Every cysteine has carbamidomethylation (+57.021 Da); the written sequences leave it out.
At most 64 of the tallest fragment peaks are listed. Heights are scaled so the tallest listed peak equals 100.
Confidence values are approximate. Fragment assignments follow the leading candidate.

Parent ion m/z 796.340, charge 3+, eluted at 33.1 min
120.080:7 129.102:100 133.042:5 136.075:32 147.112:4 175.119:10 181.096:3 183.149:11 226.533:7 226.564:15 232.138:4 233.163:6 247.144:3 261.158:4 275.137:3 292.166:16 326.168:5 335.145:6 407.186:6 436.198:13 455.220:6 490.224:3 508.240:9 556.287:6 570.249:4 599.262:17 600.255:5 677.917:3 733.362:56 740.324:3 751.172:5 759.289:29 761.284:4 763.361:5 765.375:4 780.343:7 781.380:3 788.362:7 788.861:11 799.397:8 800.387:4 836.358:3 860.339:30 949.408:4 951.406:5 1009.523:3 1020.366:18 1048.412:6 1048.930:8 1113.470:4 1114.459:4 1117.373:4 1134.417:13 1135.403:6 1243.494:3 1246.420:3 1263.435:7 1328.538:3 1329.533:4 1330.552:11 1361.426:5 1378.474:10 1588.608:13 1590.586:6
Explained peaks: y1 +R (175.119), y2 +C (335.145), y3 +T (436.198), y4 +Y (599.262), y5 +C (759.289), y6 +T (860.339), y7 +C (1020.366), y8 +N (1134.417), y9 +E (1263.435), y10 +D (1378.474), y12 +PI (1588.608), y16++ (1048.412), b2 +YK (292.166), b4 +YD (570.249), b6 +KT (799.397), b8 +PI (1009.523), y8-NH3 (1117.373), y9-NH3 (1246.420), b2-NH3 (275.137), b6-H2O (781.380), int(PID) (326.168), int(YDKT) (508.240), Imm-C(cam) (133.042), Imm-Y (136.075)
Putative IDs:
#1 YKYDKTPIDENCTCYTCR	firm
Chemical formula: C100H151N27O35S3 | Intensity explained: 42% | Backbone bonds with an ion: 13 of 17 | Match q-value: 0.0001 | Protein match: Queuine tRNA-ribosyltransferase (tgt, H9UDC0) | Protein's organism: Fervidobacterium pennivorans | Neutral mass: 2385.998 Da | Stretches of unproven order: Y1-K2, Y3-D4, K5-T6, P7-I8

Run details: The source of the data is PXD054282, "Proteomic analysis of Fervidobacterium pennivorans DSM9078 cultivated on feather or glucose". The sample is from Fervidobacterium pennivorans DSM 9078. Sample conditions: strain: DSM 9078; genome: CP003260. The protein sample was treated with trypsin for digestion. Instrument for these spectra: Orbitrap Exploris 480.